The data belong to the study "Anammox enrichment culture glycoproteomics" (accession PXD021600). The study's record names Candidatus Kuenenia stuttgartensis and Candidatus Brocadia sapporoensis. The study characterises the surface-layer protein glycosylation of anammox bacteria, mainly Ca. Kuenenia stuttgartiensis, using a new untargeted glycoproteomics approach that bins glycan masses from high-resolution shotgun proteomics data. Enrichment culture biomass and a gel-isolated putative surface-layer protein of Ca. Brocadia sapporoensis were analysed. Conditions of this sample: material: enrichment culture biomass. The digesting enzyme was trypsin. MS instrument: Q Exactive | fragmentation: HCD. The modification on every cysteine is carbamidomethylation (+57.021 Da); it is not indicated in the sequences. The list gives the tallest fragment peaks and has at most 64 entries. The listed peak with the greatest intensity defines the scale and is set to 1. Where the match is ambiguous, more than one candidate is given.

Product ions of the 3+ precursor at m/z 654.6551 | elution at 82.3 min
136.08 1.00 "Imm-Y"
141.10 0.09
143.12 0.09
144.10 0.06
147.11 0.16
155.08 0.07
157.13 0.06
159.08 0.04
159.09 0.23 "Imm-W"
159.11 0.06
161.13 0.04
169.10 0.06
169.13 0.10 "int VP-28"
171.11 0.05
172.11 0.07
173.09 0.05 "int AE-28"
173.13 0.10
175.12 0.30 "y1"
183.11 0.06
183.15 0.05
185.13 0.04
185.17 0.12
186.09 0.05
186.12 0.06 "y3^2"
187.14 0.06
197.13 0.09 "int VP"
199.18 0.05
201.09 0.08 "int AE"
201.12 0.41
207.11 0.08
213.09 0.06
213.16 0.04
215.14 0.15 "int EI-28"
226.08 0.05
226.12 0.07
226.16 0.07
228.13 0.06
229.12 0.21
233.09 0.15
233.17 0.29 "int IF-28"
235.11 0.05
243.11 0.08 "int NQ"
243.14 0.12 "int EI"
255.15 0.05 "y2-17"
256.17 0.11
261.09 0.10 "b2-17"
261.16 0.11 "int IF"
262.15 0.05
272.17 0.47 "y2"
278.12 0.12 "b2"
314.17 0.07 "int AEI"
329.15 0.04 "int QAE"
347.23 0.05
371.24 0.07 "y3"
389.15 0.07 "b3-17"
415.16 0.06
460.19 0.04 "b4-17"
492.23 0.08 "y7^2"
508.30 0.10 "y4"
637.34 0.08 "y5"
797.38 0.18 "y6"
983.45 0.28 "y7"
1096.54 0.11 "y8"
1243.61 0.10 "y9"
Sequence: YNQAEIFIWCEHVPR
How sure: 99%
Next best: none
Modifications: only the fixed ones; Elemental formula: C90H128N24O24S; Calculated monoisotopic mass: 1960.9254 Da; Mass error: +9.2 ppm; Matched intensity: 62%; Cleavages seen: 10 of 14; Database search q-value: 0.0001; Neutral mass: 1960.943 Da